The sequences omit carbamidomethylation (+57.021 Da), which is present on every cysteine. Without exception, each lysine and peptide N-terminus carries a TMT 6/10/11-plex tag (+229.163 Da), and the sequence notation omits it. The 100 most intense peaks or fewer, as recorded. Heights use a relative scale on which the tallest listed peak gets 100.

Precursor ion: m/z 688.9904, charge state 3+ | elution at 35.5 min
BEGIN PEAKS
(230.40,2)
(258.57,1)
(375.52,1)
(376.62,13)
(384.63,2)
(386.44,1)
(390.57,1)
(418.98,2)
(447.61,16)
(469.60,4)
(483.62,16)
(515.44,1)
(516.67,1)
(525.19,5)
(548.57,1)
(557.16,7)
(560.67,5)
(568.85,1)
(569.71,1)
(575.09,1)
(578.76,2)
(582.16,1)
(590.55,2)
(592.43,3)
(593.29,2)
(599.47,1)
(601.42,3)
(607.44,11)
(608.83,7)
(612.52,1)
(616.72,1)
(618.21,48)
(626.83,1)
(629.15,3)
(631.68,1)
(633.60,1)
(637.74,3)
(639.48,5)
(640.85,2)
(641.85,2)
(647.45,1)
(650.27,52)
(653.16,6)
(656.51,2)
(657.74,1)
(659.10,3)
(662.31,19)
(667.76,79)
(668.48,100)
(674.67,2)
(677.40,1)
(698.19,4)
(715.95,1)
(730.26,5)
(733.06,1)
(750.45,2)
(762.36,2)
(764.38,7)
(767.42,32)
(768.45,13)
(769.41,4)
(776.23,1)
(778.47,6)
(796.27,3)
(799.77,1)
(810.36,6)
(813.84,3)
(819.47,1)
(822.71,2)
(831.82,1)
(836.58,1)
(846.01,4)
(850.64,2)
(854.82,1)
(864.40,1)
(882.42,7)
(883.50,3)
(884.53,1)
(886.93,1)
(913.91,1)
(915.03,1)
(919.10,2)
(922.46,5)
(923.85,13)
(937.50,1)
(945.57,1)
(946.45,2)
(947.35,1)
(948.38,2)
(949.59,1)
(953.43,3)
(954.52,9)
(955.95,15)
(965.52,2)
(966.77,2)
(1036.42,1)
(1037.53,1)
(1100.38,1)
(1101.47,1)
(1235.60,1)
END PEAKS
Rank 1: RETYGEM[Oxidation]ADCCAK
Chance of being right: 0.99
Mods: oxidation on M7 | Formula: C78[13C]8H139N21[15N]2O29S3 | Mass error: +0.6 ppm | Matched intensity: 29% | Backbone bonds with an ion: 7 of 12 | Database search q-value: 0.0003 | Species: Homo sapiens | Peptide ends: one end was not made by the enzyme
Annotated peaks:
b9++ 650.27
y4 767.42
b6++ 483.62
y2 447.61
y4 isotope 768.45
y1 376.62
y3 607.44
b7++ 557.16
y5 882.42
y5 isotope 883.50
b8++ 592.43
y6 953.43
b6 965.52
y4-NH3 750.45

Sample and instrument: Species: Homo sapiens. The sample: material: bronchoalveolar lavage fluid supernatant; mixed groups: active TB pretreatment and end of treatment in one TMT set; extract: albumin and IgG depleted, C18 StageTip fractionated peptides; fraction: fraction 3. The sample was digested using trypsin. Acquisition details: instrument Orbitrap Fusion Lumos, fragmentation CID. Fragments were measured at unit resolution, so match them within 0.5 m/z.